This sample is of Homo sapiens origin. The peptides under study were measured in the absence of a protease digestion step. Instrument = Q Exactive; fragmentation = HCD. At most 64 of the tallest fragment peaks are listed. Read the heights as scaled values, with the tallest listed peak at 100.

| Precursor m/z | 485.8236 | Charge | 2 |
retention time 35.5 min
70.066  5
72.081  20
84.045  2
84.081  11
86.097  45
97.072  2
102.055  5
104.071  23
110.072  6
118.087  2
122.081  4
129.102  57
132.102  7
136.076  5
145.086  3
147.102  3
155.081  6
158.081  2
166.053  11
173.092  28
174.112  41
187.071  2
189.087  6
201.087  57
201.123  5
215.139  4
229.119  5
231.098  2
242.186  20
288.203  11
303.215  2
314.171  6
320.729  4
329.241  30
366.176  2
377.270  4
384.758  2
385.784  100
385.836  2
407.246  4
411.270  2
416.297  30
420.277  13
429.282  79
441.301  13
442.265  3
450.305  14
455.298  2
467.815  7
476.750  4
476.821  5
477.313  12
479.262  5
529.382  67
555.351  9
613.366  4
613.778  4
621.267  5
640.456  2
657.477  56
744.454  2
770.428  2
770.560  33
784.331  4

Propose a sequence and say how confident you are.
1. AELKIKRL [0.99]

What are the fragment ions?
m/z 132.102: y1 +L
m/z 288.203: y2 +R
m/z 416.297: y3 +K
m/z 529.382: y4 +I
m/z 657.477: y5 +K
m/z 329.241: y5++
m/z 770.560: y6 +L
m/z 385.784: y6++
m/z 450.305: y7++ +E
m/z 201.087: b2 +AE
m/z 314.171: b3 +L
m/z 442.265: b4 +K
m/z 555.351: b5 +I
m/z 420.277: b7++ +KR
m/z 640.456: y5-NH3
m/z 320.729: y5-NH3++
m/z 377.270: y6-NH3++
m/z 441.301: y7-H2O++
m/z 411.270: b7-H2O++
m/z 173.092: a2
m/z 476.821: prec-H2O++
m/z 477.313: prec-NH3++
m/z 242.186: internal LK
m/z 84.045: E-H2O immonium
m/z 84.081: K-NH3 immonium
m/z 86.097: L/I immonium
m/z 102.055: E immonium